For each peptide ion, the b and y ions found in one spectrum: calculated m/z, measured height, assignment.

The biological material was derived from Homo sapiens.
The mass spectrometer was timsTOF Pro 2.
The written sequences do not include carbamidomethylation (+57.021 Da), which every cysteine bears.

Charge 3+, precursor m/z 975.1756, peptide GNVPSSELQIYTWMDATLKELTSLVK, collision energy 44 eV
446.297 35 y4
601.871 97 y11²⁺
817.945 58 y14²⁺
868.469 100 y15²⁺
1006.542 64 y17²⁺
1025.526 18 b10
1070.572 61 y18²⁺
1127.114 65 y19²⁺
1235.151 15 y21²⁺
1327.193 53 y23²⁺

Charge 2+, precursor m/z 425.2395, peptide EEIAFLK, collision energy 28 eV
260.197 50 y2
372.177 10 b3
407.265 100 y3
443.214 55 b4
478.302 82 y4
591.386 56 y5
720.429 22 y6

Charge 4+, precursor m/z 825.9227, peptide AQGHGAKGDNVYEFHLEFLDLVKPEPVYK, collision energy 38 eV
310.176 54 y2
430.747 38 y7²⁺
468.718 100 b10²⁺
506.297 78 y4
522.242 78 b6
650.337 70 b7
724.413 81 y12²⁺
732.393 43 y6
862.911 33 b16²⁺
914.006 68 y15²⁺
959.556 17 y8
987.540 67 y16²⁺
1000.966 22 b18²⁺
1115.022 59 b20²⁺
1133.593 16 y18²⁺
1171.564 36 b21²⁺
1425.739 16 y24²⁺

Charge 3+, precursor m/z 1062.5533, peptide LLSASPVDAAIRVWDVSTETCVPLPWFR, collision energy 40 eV
227.175 14 b2
314.207 13 b3
322.187 14 y2
385.245 61 b4
408.232 33 y6²⁺
457.766 42 y7²⁺
472.277 100 b5
597.846 18 b12²⁺
605.319 70 y4
783.425 32 b8
797.933 71 b15²⁺
815.456 79 y6
847.467 14 b16²⁺
854.462 46 b9
914.525 33 y7
941.507 14 b18²⁺
1074.538 76 y17²⁺
1074.555 29 y8
1136.568 28 b21²⁺
1186.102 49 b22²⁺
1194.684 55 b12
1291.170 29 b24²⁺
1293.753 50 b13
1304.646 13 y10
1309.165 89 y22²⁺
1357.692 87 y23²⁺
1401.208 53 y24²⁺
1405.693 45 y11
1432.736 36 b26²⁺
1480.242 67 y26²⁺
1492.725 28 y12
1506.270 32 b27²⁺

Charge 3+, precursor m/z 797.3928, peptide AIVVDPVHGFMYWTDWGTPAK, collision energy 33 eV
185.128 23 b2
284.197 51 b3
315.203 20 y3
383.265 11 b4
416.240 53 b8²⁺
416.250 21 y4
438.217 52 y8²⁺
473.272 63 y5
498.292 63 b5
518.285 24 b10²⁺
531.256 25 y9²⁺
612.788 46 y10²⁺
659.351 47 y6
758.376 21 b13²⁺
774.378 26 y7
831.472 21 b8
848.883 59 y14²⁺
875.426 9 y8
898.417 43 y15²⁺
946.943 87 y16²⁺
987.964 55 b17²⁺
1004.457 30 y17²⁺
1035.562 49 b10
1053.991 37 y18²⁺
1061.505 23 y9
1103.525 100 y19²⁺
1160.067 30 y20²⁺
1166.603 40 b11
1224.568 9 y10
1329.666 19 b12
1355.609 19 y11
1515.745 9 b13
1559.699 9 y13
1696.758 11 y14

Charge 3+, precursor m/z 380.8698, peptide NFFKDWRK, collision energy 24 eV
245.150 23 y3²⁺
302.664 10 y4²⁺
303.214 42 y2
366.711 45 y5²⁺
409.187 33 b3
419.698 44 b6²⁺
440.245 38 y6²⁺
489.293 100 y3
513.780 48 y7²⁺
604.320 46 y4
652.309 19 b5
732.415 54 y5